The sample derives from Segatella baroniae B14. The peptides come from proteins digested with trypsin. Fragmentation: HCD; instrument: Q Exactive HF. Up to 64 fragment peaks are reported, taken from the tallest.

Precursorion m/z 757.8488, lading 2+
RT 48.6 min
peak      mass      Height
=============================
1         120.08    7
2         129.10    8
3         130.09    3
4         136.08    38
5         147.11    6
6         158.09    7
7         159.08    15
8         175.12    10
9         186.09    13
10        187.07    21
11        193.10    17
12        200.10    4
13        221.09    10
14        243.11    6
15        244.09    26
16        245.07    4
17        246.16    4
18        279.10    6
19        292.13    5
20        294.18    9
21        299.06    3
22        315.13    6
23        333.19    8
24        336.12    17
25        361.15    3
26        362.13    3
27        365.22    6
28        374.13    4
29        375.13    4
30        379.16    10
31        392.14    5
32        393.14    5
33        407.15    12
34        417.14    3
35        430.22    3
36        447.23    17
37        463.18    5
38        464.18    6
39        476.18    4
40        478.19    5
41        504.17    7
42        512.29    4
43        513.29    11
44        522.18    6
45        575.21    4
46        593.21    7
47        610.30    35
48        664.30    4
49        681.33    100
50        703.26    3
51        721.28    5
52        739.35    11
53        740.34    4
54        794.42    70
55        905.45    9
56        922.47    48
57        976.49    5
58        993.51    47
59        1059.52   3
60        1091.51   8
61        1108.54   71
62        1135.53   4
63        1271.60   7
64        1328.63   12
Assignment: N[Deamidated]AGYDAQIAYNSAR
Est. probability: 0.99
Calculated monoisotopic mass: 1513.6797 Da | Precursor mass error: +2.2 ppm | Cleavages seen: 12 of 13 | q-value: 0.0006 | Protein match: Putative lipoprotein (PBR_1365, D8DUP2) | Taxon: Segatella baroniae | Measured neutral mass: 1513.683 Da
Annotation: y(1)+ +R (175.12); y(2)+ +A (246.16); y(3)+ +S (333.19); y(4)+ +N (447.23); y(5)+ +Y (610.30); y(6)+ +A (681.33); y(7)+ +I (794.42); y(8)+ +Q (922.47); y(9)+ +A (993.51); y(10)+ +D (1108.54); y(11)+ +Y (1271.60); y(12)+ +G (1328.63); b(2)+ +N[Deamidated]A (187.07); b(3)+ +G (244.09); b(4)+ +Y (407.15); b(5)+ +D (522.18); b(6)+ +A (593.21); b(7)+ +Q (721.28); y(1)-NH3+ (158.09); y(6)-NH3+ (664.30); y(8)-NH3+ (905.45); y(9)-NH3+ (976.49); y(10)-NH3+ (1091.51); b(5)-H2O+ (504.17); b(6)-H2O+ (575.21); b(7)-H2O+ (703.26); a(2)+ (159.08); a(4)+ (379.16); int GY-CO (193.10); int AQ (200.10); int GY (221.09); int YD (279.10); int AGY (292.13); int DAQ (315.13); int GYD (336.12); int YDAQ (478.19); immonium Y (136.08)